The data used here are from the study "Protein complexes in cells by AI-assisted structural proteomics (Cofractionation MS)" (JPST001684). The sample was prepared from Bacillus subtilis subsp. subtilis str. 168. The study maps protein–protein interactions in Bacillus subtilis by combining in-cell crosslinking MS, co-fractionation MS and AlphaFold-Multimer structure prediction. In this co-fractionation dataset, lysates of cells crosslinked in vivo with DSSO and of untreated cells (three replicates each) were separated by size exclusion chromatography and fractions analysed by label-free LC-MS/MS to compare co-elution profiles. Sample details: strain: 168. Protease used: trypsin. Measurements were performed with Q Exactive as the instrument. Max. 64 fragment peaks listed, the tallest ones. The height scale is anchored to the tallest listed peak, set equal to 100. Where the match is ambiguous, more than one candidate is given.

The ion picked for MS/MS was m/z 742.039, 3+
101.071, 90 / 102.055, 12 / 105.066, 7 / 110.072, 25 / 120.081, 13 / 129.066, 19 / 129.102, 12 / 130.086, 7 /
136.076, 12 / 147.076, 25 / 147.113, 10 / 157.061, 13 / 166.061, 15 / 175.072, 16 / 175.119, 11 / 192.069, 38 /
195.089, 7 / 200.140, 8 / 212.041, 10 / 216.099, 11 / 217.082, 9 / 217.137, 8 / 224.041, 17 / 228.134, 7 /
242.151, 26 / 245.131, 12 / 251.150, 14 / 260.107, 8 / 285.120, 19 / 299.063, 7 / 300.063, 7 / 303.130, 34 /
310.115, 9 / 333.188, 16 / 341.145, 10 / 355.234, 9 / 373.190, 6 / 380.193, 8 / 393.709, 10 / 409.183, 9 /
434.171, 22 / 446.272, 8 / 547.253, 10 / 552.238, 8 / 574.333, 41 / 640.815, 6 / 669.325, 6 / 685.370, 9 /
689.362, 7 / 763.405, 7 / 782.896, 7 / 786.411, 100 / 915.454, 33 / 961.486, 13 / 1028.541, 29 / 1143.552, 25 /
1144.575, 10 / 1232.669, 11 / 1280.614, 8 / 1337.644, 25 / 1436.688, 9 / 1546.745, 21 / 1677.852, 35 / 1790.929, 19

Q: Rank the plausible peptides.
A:
1. SSQMLIQVGHDIEPDQLASR (confidence 0.99)

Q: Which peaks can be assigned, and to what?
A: imm Q (101.071), imm E (102.055), imm H (110.072), a_2 (147.076), b_2-18 (157.061), b_2 (175.072), y_1 (175.119), internal GH (195.089), internal QV-28 (200.140), internal SQ (216.099), internal ML-28 (217.137), internal QV (228.134), internal IQ (242.151), internal ML (245.131), internal QM (260.107), b_3-18 (285.120), b_3 (303.130), internal GHD (310.115), y_3 (333.188), internal PDQ (341.145), internal LIQ (355.234), internal QML (373.190), y_7(2+) (393.709), internal VGHD (409.183), b_4 (434.171), y_4 (446.272), b_5 (547.253), y_5 (574.333), y_11(2+) (640.815), y_12(2+) (669.325), y_6 (689.362), y_14(2+) (782.896), y_7 (786.411), y_8 (915.454), y_17(2+) (961.486), y_9 (1028.541), y_10 (1143.552), y_11 (1280.614), y_12 (1337.644), y_14-18 (1546.745), y_15 (1677.852), y_16 (1790.929)